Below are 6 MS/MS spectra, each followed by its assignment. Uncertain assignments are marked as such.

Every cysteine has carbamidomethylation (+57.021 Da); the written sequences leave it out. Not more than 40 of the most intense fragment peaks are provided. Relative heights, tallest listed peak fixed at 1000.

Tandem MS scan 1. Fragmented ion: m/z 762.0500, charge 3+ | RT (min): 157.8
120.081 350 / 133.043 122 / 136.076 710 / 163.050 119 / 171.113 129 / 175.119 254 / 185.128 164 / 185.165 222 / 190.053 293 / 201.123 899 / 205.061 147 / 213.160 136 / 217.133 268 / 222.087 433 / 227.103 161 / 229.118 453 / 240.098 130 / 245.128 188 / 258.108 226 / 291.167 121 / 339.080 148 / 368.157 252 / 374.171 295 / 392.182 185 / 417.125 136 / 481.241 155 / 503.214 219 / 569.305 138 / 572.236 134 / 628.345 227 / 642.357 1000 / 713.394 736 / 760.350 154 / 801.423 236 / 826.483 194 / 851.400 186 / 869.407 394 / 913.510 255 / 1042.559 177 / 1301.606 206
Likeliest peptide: QQQLAGN[+0.9840]GAPFEESLAPLQER, possible; else Q[+0.9840]QQLAGNGAPFEESLAPLQER, unlikely; else QQQLAGNGAPFEESLAPLQER via the M+1 peak, unlikely
Measured neutral mass: 2283.128 Da
What each peak is, taking the likeliest candidate:
immonium F 120.081
y1 175.119
b2-NH3 240.098
b3-NH3 368.157
internal-PFE 374.171
b4-NH3 481.241
internal-PFEE 503.214
b5 569.305
y5 642.357
y6 713.394
y7 826.483
b9-H2O 851.400
b9 869.407
y8 913.510
y9 1042.559

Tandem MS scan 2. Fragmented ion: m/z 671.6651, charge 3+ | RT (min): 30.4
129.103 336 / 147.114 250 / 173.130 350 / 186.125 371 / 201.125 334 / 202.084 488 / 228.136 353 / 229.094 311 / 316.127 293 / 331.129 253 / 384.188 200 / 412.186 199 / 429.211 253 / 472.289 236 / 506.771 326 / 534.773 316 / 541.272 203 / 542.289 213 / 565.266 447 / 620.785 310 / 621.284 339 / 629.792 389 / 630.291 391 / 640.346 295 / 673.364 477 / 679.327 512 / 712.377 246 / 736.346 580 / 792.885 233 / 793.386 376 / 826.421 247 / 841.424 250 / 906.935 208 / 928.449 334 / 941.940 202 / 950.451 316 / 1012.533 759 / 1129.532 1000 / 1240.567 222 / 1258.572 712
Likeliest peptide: LSNNLNVEGGSSENNHSIK, confident
PTMs: none; Measured neutral mass: 2011.973 Da
What each peak is:
y1-H2O 129.103
y1 147.114
a2 173.130
b2 201.125
internal-SN 202.084
internal-NL 228.136
internal-NN 229.094
internal-SNN 316.127
internal-SEN 331.129
b4-NH3 412.186
b4 429.211
b5 542.289
y11++ 565.266
y12-H2O++ 620.785
y12-NH3++ 621.284
y12++ 629.792
y12++ 13C 630.291
y13++ 679.327
y6 712.377
y14++ 736.346
y15++ 792.885
y15++ 13C 793.386
y7 841.424
y17++ 906.935
y8 928.449
y18-NH3++ 941.940
y18++ 950.451
y11 1129.532
y12-H2O 1240.567
y12 1258.572

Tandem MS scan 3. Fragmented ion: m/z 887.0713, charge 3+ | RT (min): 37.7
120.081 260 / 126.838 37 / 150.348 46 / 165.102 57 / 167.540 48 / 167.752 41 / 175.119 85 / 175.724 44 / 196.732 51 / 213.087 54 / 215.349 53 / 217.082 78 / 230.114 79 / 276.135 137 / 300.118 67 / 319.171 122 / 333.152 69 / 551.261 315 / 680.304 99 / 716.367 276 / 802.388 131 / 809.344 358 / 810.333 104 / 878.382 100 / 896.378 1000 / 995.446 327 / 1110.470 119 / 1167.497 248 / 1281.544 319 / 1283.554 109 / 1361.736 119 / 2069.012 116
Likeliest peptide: FQGASNLTLSETQNGDVSEETMGSR via the M+1 peak, probable
PTMs: none; Measured neutral mass: 2658.192 Da (M+1 peak)
What each peak is:
immonium F 120.081
y1 175.119
internal-SE 217.082
internal-TQ 230.114
b2 276.135
y3 319.171
b3 333.152
y5 551.261
y6 680.304
y7 809.344
y8 896.378
y9 995.446
y10 1110.470
y11 1167.497
y12 1281.544

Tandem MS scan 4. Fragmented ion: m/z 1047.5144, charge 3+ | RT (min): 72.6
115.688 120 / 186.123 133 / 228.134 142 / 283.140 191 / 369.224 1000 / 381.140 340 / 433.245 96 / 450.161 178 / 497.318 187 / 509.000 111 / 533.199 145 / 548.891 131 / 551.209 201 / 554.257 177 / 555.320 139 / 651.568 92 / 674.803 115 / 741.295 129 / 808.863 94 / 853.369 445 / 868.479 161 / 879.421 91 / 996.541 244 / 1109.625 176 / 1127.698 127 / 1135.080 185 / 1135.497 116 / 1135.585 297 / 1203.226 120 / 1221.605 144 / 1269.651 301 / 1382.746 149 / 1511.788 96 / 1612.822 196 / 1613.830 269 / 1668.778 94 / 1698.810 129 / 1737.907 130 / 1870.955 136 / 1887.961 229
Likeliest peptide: QPDGSTLGDPANVQFTEICIQQGWKPPR via the M+1 peak, probable
PTMs: only the fixed ones; Measured neutral mass: 3139.521 Da (M+1 peak)
What each peak is:
internal-VQ 228.134
internal-PAN 283.140
y3 369.224
b4-NH3 381.140
y4 497.318
y9++ 555.320
b9-H2O 853.369
y7 868.479
y8 996.541
y9 1109.625
y19++ 1135.080
b12-H2O 1135.497
y19++ 13C 1135.585
y10 1269.651
y11 1382.746
y12 1511.788
y13 1612.822
y13 13C 1613.830
y15-NH3 1870.955
y15 1887.961

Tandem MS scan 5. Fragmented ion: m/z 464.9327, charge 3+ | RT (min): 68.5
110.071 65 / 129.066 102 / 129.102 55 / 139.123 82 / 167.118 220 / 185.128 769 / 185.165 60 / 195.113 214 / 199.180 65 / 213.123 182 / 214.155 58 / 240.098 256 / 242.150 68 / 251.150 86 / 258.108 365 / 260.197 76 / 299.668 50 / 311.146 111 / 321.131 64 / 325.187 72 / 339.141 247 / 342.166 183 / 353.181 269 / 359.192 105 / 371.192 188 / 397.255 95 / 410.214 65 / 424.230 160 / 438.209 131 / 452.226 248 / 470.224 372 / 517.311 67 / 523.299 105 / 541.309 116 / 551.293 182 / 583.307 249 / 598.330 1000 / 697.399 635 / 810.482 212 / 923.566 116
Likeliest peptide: [+42.0106]-GLEQLLVGGSHLK, confident
PTMs: acetylation on the N-terminus; Measured neutral mass: 1391.776 Da
What each peak is:
immonium H 110.071
y1-H2O 129.102
a2 185.128
b2-H2O 195.113
b2 213.123
internal-QL-CO 214.155
internal-EQ-H2O 240.098
internal-QL 242.150
internal-HL 251.150
internal-EQ 258.108
y2 260.197
y6++ 299.668
internal-GGSH 339.141
b3 342.166
internal-LEQ-H2O 353.181
internal-LEQ 371.192
y3 397.255
b4 470.224
y10-H2O++ 517.311
y5-H2O 523.299
y5 541.309
b5 583.307
y6 598.330
y7 697.399
y8 810.482
y9 923.566

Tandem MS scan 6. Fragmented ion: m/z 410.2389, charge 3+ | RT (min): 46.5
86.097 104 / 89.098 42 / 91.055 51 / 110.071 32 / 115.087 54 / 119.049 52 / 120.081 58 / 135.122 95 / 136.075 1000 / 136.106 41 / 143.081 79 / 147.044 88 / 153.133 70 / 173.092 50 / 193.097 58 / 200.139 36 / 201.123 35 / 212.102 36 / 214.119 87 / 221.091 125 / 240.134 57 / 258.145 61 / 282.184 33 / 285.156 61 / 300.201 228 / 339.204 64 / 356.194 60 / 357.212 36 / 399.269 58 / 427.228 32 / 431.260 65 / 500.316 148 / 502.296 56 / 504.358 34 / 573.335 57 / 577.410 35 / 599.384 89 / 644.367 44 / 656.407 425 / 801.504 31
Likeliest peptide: [+43.0058]-KKERAAAAAAAK, probable
PTMs: carbamylation on the N-terminus; Measured neutral mass: 1227.695 Da
What each peak is:
y2-H2O 200.139
y2-NH3 201.123
b2 300.201
y5 431.260
y6 502.296
y7 573.335
y8 644.367

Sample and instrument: The sample comes from Homo sapiens. Protease: trypsin. Dissociation method: HCD.